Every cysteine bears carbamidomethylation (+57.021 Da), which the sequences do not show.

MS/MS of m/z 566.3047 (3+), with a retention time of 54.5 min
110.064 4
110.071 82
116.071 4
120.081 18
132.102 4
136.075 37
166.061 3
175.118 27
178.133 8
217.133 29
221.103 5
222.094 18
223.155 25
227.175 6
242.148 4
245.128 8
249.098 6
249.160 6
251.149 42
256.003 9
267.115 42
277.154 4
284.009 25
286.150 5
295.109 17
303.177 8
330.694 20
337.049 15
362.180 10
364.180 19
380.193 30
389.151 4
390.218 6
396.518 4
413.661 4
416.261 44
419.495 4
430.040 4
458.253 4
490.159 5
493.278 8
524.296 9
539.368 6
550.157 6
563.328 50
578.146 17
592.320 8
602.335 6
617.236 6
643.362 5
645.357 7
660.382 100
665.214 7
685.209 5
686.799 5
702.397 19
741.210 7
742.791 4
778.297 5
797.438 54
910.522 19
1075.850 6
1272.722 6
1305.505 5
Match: MYLLEHLHPFLQR (confidence 99%)
Modified residues: none
Chemical formula: C80H121N21O18S
Precursor error: +0.2 ppm
Bond coverage: 10 of 12
Explained peaks:
| m/z | ion |
|---|---|
| 660.382 | y5+ |
| 110.071 | Imm-H |
| 797.438 | y6+ |
| 563.328 | y4+ |
| 416.261 | y3+ |
| 267.115 | a2+ |
| 251.149 | int(HL) |
| 136.075 | Imm-Y |
| 380.193 | int(LEH) |
| 217.133 | int(PF-CO) |
| 175.118 | y1+ |
| 223.155 | int(HL-CO) |
| 330.694 | y5++ |
| 910.522 | y7+ |
| 120.081 | Imm-F |
| 295.109 | b2+ |
| 362.180 | int(LEH-H2O) |
| 524.296 | y8++ |
| 245.128 | int(PF) |
| 303.177 | y2+ |
| 493.278 | int(LLEH) |
| 645.357 | y10++ |
| 227.175 | int(LL) |
| 249.160 | int(YL-CO) |
| 286.150 | y2-NH3+ |
| 277.154 | int(YL) |
| 242.148 | int(LQ) |

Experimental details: Sample from Homo sapiens. Fragmented using HCD.